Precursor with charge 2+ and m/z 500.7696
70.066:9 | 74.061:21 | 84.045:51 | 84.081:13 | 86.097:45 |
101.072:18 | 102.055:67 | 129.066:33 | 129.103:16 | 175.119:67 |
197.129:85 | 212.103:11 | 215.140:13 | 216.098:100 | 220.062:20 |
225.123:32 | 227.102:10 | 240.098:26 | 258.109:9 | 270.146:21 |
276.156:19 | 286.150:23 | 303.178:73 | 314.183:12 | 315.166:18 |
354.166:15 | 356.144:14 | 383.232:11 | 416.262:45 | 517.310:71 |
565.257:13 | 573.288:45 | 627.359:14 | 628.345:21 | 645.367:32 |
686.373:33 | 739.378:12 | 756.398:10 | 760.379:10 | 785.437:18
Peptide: TNVLAPEEK [very high, 99%]
PTMs: none | Monoisotopic mass: 999.5237 Da | Precursor error: +1.0 ppm | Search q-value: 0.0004 | From protein: AFG3 like matrix AAA peptidase subunit 2, isoform A (Afg3l2, Q8T4G5) | Location: 578-586 | Protein's organism: Drosophila melanogaster | Neutral mass: 999.525 Da
Assignments:
70.066:9 <immonium P> | 74.061:21 <a1+> | 84.045:51 <immonium E-H2O> | 84.081:13 <immonium K-NH3> | 86.097:45 <immonium L/I> |
101.072:18 <?> | 102.055:67 <immonium E> | 129.066:33 <?> | 129.103:16 <y1-H2O+> | 175.119:67 <?> |
197.129:85 <?> | 212.103:11 <?> | 215.140:13 <?> | 216.098:100 <b2+> | 220.062:20 <?> |
225.123:32 <?> | 227.102:10 <?> | 240.098:26 <?> | 258.109:9 <?> | 270.146:21 <?> |
276.156:19 <y2+> | 286.150:23 <?> | 303.178:73 <?> | 314.183:12 <?> | 315.166:18 <b3+> |
354.166:15 <?> | 356.144:14 <int(PEE)> | 383.232:11 <?> | 416.262:45 <?> | 517.310:71 <?> |
565.257:13 <?> | 573.288:45 <y5+> | 627.359:14 <?> | 628.345:21 <?> | 645.367:32 <?> |
686.373:33 <y6+> | 739.378:12 <?> | 756.398:10 <?> | 760.379:10 <?> | 785.437:18 <y7+>

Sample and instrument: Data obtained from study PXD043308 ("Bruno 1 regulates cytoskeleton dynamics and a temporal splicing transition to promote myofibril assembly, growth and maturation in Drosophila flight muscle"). organism=Drosophila melanogaster. Conditions of this sample: material: flight muscle. The enzyme used for digestion was trypsin. The spectra come from Q Exactive HF, and fragmentation was by HCD.